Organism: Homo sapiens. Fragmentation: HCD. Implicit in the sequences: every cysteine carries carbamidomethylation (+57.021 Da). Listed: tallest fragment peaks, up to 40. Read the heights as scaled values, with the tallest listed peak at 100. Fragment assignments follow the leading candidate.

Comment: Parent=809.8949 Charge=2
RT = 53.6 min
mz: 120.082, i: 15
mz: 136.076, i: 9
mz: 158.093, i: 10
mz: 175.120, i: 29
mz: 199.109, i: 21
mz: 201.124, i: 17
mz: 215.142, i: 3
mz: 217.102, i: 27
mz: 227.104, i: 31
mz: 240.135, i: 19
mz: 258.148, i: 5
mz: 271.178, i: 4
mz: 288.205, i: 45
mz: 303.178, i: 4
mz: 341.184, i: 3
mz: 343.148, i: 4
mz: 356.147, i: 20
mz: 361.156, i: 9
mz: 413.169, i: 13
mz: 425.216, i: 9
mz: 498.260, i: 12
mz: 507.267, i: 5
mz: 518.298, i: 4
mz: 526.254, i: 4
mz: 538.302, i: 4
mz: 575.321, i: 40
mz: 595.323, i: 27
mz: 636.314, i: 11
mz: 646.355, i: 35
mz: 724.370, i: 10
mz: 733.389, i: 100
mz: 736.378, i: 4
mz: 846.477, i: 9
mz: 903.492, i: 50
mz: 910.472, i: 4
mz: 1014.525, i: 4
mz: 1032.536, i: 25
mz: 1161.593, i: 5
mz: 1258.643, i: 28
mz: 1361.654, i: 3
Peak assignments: y1 (175.120), y2 (288.205), y4 (518.298), y5 (575.321), y6 (646.355), y7 (733.389), y8 (846.477), y9 (903.492), y10 (1032.536), y11 (1161.593), y12 (1258.643), b2 (201.124), b3 (361.156), y1-17 (158.093), y2-17 (271.178), y10-18 (1014.525), b3-18 (343.148), int PE-28 (199.109), int PE (227.104), int GIS-18 (240.135), int GIS (258.148), int PEE (356.147), int PEEG (413.169), int PEEGI (526.254)
Call: SICPEEGISAGTELR (99%)
Mods: only the fixed ones
Elemental formula: C66H111N19O26S
Explained intensity: 78%
Cleavages seen: 12 of 14
From protein: Matrilin-4 (MATN4, O95460)
Location: 564-578
Species: Homo sapiens
Measured neutral mass: 1617.775 Da
Stretches of unproven order: S1-I2, T12-E13